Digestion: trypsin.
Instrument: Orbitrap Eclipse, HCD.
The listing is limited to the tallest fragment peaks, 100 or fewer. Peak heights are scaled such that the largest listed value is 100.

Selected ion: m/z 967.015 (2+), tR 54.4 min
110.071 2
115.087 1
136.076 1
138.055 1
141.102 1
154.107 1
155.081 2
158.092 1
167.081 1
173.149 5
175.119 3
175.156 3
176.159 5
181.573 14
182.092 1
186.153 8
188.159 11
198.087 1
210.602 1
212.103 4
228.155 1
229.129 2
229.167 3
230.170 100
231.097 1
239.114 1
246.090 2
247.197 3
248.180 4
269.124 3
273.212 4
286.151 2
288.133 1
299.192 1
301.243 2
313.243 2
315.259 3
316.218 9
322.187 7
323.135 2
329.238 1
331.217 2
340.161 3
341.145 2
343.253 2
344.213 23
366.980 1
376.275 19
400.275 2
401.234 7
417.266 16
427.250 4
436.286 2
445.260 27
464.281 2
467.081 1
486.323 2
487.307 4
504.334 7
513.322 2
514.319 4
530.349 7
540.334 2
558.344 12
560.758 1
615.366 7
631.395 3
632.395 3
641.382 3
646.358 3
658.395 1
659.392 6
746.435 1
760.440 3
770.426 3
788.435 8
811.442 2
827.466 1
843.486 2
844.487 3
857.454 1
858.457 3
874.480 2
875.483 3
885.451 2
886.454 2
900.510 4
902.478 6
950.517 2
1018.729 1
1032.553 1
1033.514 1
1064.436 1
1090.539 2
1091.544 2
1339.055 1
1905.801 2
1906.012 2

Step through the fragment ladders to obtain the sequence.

The precursor has m/z 967.015 and charge 2+, which gives a neutral mass of 1932.015 Da.

y ladder, starting at 19.018 for water plus a proton, read from the C-terminus:
y1 376.275: +357.257 = K(+229.16)
y2 504.334: +128.059 = Q
y3 632.395: +128.061 = Q
y4 746.435: +114.040 = N
y5 843.486: +97.051 = P
y6 900.510: +57.024 = G
From the last y ion to the intact peptide (MH+): 1032.51 = an unresolved gap

We read the b series from the N-terminus, starting from a proton (1.007):
b1 344.213: +343.206 = N with the terminal +229.16
b2 445.260: +101.047 = T
b3 558.344: +113.084 = L/I
b4 659.392: +101.048 = T
b5 788.435: +129.043 = E
b6 902.478: +114.043 = N
b7 1033.514: +131.036 = M
b8 1090.539: +57.025 = G

The assignment is (+229.16)-NTLTENMGPNQQK(+229.16), and calculation gives its mass as 1932.014 Da. The mass differences alone cannot distinguish L from I.

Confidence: 99%
Fragment assignments:
tag ion 230.170
int GPN 269.124
a1 316.218
int PNQ 340.161
b1 344.213
y1 376.275
a2 417.266
b2-18 427.250
b2 445.260
y2-18 486.323
y2-17 487.307
y2 504.334
a3 530.349
b3-18 540.334
b3 558.344
y3-17 615.366
a4 631.395
y3 632.395
b4-18 641.382
b4 659.392
y4 746.435
a5 760.440
b5-18 770.426
b5 788.435
y5 843.486
a6 874.480
b6-17 885.451
b6-17 13C 886.454
y6 900.510
b6 902.478
b7 1033.514
b8 1090.539
b8 13C 1091.544